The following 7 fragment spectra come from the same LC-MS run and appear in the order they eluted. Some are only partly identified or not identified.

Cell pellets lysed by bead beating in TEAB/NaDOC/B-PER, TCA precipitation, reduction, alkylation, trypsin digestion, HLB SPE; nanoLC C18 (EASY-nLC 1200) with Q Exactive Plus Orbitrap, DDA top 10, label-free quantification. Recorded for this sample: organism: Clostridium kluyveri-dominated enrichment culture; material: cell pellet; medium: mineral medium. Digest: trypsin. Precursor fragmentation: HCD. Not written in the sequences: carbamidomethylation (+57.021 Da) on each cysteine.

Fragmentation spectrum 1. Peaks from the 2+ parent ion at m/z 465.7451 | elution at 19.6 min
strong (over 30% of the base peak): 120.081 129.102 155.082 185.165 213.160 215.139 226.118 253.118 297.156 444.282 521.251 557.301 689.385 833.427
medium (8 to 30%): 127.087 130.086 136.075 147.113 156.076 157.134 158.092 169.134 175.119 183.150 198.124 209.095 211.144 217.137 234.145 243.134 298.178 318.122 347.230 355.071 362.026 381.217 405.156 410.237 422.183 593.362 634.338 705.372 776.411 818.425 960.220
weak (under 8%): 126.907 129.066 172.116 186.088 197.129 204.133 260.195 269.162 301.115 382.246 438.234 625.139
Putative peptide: PGAAIVSCR 99%
Elemental formula: C38H67N13O12S
Precursor error: +0.4 ppm
Bond coverage: 7 of 8
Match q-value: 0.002
What each peak is: y1 175.12 | y3 422.18 | y4 521.25 | y5 634.34 | y6 705.37 | y7 776.41 | y8 833.43 | b2 155.08 | b3 226.12 | b4 297.16 | b5 410.24 | y1-NH3 158.09 | y2-NH3 318.12 | y3-NH3 405.16 | a2 127.09 | a3 198.12 | a4 269.16 | a5 382.25

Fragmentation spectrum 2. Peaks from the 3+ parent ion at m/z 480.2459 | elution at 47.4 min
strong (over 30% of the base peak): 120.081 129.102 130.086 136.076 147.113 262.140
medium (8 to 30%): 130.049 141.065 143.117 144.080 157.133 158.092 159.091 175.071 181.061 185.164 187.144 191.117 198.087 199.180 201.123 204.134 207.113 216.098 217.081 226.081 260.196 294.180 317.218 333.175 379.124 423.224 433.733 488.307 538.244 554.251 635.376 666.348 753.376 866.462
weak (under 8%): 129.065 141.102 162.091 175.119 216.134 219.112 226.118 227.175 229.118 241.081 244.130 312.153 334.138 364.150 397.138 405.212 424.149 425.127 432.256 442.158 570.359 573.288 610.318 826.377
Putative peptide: QNDTLLSKDEFK at M+1 99%
Elemental formula: C62H100N16O23
Bond coverage: 7 of 11
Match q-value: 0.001
What each peak is: y1 147.11 | y2 294.18 | y3 423.22 | y4 538.24 | y5 666.35 | y6 753.38 | y7 866.46 | y7 2+ 433.73 | y1-H2O 129.10 | y1-NH3 130.09 | y3-H2O 405.21 | b2-NH3 226.08 | b4-NH3 442.16 | b5-H2O 554.25 | imm F 120.08

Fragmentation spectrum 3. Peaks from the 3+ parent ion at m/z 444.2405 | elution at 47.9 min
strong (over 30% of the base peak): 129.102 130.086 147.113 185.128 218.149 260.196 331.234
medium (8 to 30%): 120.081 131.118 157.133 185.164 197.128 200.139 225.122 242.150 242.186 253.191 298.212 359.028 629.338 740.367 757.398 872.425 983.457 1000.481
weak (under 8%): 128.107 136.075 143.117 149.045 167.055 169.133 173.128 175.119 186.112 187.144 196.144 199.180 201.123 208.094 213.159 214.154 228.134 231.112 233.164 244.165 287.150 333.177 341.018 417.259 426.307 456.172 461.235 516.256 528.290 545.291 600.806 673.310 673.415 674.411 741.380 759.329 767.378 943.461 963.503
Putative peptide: IQLFRPDQN[Deamidated]AK 99%
Elemental formula: C59H95N17O18
Precursor error: -3.3 ppm
Bond coverage: 6 of 10
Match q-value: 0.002
What each peak is: y1 147.11 | y2 218.15 | y3 333.18 | y4 461.24 | y6 673.31 | y9 2+ 545.29 | b2 242.15 | y1-H2O 129.10 | y1-NH3 130.09 | y2-H2O 200.14 | y2-NH3 201.12 | y10-NH3 2+ 600.81 | b2-NH3 225.12 | a2 214.15 | int LFR 417.26 | int PDQN[Deamidated] 456.17 | int FRPD 516.26 | imm F 120.08

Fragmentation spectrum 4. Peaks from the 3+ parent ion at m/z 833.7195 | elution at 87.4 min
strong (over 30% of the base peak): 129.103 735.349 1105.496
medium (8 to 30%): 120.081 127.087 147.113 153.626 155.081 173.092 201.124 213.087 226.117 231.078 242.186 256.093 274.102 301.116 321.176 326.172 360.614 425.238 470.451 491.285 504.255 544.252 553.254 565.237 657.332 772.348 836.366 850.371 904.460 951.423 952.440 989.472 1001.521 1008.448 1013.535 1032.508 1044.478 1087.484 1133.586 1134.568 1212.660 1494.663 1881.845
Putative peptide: LKPDIVTMDMTM[Oxidation]PGTDGIECTR at M+2 45% or LKPDIVTMDM[Oxidation]TMPGTDGIECTR at M+2 45%
The site of the modification is ambiguous.
What each peak is for the first candidate: y4 565.24 | y6 735.35 | y7 850.37 | y8 951.42 | y9 1008.45 | y10 1105.50 | y10 2+ 553.25 | b2 242.19 | b9 1013.54 | y10-H2O 1087.48 | y10-H2O 2+ 544.25 | int GTD-H2O 256.09 | int GTD 274.10 | int PDI 326.17 | int PDIV 425.24 | int PDIVTM 657.33

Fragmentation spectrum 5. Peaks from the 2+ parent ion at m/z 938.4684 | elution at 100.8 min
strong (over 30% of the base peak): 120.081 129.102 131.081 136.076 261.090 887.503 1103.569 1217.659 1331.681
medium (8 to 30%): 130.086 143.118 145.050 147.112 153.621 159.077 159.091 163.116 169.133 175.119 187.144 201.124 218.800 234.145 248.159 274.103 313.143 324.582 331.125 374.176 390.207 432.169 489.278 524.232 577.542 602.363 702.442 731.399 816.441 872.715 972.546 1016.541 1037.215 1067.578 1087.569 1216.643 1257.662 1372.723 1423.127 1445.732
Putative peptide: SAGDTIDISEADVIVSGGR[Methyl] 55%
What each peak is: y4 390.21 | y5 489.28 | y6 602.36 | y8 816.44 | y9 887.50 | y10 1016.54 | y11 1103.57 | y12 1216.64 | y13 1331.68 | b2 159.08 | b4 331.13 | b5 432.17 | a2 131.08 | int GDT 274.10

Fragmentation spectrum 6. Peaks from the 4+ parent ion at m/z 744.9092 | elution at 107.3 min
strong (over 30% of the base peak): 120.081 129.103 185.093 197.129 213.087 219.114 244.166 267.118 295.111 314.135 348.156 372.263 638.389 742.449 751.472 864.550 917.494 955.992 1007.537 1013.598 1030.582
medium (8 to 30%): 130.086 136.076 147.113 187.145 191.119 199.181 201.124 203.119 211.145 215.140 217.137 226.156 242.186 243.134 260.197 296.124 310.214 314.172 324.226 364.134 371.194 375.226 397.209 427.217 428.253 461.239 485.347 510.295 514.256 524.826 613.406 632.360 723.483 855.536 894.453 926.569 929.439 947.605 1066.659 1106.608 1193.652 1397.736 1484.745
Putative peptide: KLDAPILLTTPDTLSSD[Dehydrated]AESAIEQLKPK 60% or KLDAPILLTTPDTLSSDAE[Dehydrated]SAIEQLKPK 10% or KLDAPILLTTPDTLSS[Dehydrated]DAESAIEQLKPK 5% or KLDAPILLTTPD[Dehydrated]TLSSDAESAIEQLKPK 5%
The site of the modification is ambiguous.
What each peak is for the first candidate: y1 147.11 | y2 244.17 | y3 372.26 | y4 485.35 | y5 613.41 | y6 742.45 | y7 855.54 | y8 926.57 | y9 1013.60 | y13 1397.74 | y14 1484.75 | y18 2+ 955.99 | b2 242.19 | b4 428.25 | b6 638.39 | b7 751.47 | b8 864.55 | b10 1066.66 | y1-H2O 129.10 | y1-NH3 130.09 | y2-H2O 226.16 | b9-H2O 947.61 | b10-H2O 2+ 524.83 | a7 723.48 | int TPD-H2O 296.12 | int TPD 314.14 | int AIE 314.17 | int PIL 324.23 | int IEQ 371.19 | int LDAP 397.21 | int PDTL 427.22 | int PDTLS 514.26

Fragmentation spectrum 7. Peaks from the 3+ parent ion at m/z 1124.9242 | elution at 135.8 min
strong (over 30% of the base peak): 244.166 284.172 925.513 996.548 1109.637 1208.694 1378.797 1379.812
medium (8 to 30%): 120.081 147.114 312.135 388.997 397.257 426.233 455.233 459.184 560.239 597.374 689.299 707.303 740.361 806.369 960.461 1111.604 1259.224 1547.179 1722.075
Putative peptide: DVKTAPTM[Oxidation]TEFVGTAGGDTVGLVIANVDSLLHK 90%
Elemental formula: C147H242N38O50S
Precursor error: +6.7 ppm
Bond coverage: 9 of 32
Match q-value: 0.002
What each peak is: y1 147.11 | y2 284.17 | y3 397.26 | y5 597.37 | y8 925.51 | y9 996.55 | y10 1109.64 | y11 1208.69 | y13 1378.80 | b4-H2O 426.23 | imm F 120.08 | y13 iso1 1379.81